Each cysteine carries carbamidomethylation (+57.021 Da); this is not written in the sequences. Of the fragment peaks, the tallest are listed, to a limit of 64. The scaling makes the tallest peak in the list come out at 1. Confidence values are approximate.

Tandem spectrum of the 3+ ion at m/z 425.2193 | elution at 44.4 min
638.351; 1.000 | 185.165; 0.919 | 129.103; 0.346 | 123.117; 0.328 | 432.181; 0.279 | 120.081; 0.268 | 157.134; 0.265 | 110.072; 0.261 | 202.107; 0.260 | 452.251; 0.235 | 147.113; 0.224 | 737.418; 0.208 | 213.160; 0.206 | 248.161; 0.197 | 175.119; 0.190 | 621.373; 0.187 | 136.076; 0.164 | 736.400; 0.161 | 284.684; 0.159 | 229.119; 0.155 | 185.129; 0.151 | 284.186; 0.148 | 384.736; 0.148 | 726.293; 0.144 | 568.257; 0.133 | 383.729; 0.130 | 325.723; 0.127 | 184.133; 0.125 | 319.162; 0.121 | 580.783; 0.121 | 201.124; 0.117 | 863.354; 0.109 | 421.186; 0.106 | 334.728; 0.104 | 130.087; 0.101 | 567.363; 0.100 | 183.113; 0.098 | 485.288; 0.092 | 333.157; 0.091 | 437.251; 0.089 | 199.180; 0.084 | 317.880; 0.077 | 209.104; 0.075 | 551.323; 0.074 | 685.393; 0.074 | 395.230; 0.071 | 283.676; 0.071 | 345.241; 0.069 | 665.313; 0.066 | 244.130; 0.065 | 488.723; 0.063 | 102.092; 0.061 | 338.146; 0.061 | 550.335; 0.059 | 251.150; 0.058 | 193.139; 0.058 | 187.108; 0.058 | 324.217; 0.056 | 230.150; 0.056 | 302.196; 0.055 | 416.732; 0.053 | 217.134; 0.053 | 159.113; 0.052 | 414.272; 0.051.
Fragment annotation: 110.07 imm(H); 129.10 y1-18; 130.09 y1-17; 136.08 imm(Y); 147.11 y1; 157.13 a2; 185.13 b2; 244.13 y2-18; 319.16 y3; 432.18 y7^2+; 488.72 y8^2+; 580.78 y10^2+; 726.29 y6; 863.35 y7
Best hit: IALIHYEN(+0.98)GDK (fairly high)
Modified residues: deamidation on N8; Formula: C57H88N14O19; Mass error: +0.8 ppm; Bonds covered: 7 of 10; Precursor neutral mass: 1272.636 Da

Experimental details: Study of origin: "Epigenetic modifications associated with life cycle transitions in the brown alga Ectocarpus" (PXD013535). The sample is from Ectocarpus siliculosus. Conditions of this sample: strain: Ec32; material: histones from isolated nuclei; extract: acid-extracted histones, SDS-PAGE gel band, protease digest. The protein sample was treated with trypsin for digestion. Fragmentation was carried out by HCD, with Q Exactive HF-X as the instrument.